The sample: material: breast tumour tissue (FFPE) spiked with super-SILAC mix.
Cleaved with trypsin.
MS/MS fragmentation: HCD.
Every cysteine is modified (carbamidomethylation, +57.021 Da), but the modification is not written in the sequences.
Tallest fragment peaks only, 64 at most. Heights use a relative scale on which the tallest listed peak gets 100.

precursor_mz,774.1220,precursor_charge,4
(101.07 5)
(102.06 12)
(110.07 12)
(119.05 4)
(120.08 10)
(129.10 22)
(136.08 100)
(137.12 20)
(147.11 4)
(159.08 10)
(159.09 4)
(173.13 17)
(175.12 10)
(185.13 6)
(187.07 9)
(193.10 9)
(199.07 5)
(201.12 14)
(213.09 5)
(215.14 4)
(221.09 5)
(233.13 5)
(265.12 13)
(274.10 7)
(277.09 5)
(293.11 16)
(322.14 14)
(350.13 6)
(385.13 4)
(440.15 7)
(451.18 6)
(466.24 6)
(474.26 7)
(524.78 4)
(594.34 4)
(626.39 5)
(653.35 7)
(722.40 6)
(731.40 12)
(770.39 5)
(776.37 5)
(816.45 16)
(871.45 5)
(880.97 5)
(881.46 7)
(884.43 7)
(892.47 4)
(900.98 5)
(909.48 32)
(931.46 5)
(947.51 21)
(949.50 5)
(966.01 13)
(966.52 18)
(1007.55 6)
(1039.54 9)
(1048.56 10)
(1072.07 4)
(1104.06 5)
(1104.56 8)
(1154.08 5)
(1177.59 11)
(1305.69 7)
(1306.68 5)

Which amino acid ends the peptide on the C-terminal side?
Arginine (R).

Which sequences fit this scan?
#1 TGYESGEYEM[+15.9949]LGEGLGVKETPQQKYQR	99%

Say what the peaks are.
{"imm. Q": 101.07, "imm. E": 102.06, "imm. Y": 136.08, "b2": 159.08, "y1": 175.12, "internal-GE": 187.07, "internal-GY-CO": 193.10, "internal-GY": 221.09, "internal-YE-CO": 265.12, "internal-ESG": 274.10, "internal-EM[+15.9949]": 277.09, "internal-YE": 293.11, "b3": 322.14, "internal-GYE": 350.13, "internal-YEM[+15.9949]": 440.15, "b4": 451.18, "y3": 466.24, "y7++": 474.26, "y8++": 524.78, "y4": 594.34, "y10++": 653.35, "y5": 722.40, "y12++": 731.40, "y14++": 816.45, "y15++": 880.97, "y15++ isotope": 881.46, "y16-NH3++": 900.98, "y16++": 909.48, "y7": 947.51, "y17++": 966.01, "y17++ isotope": 966.52, "y18++": 1039.54, "y8": 1048.56, "y19++": 1104.06, "y19++ isotope": 1104.56, "y9": 1177.59, "y10": 1305.69}

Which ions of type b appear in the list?
b2, b3 and b4.

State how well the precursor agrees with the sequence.
We calculate m/z 774.1172, so the error is +6.2 ppm.

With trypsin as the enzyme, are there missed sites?
The peptide has 2, after K18 and K24.

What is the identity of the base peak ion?
m/z 136.08 is due to imm. Y, that is, the immonium ion of tyrosine.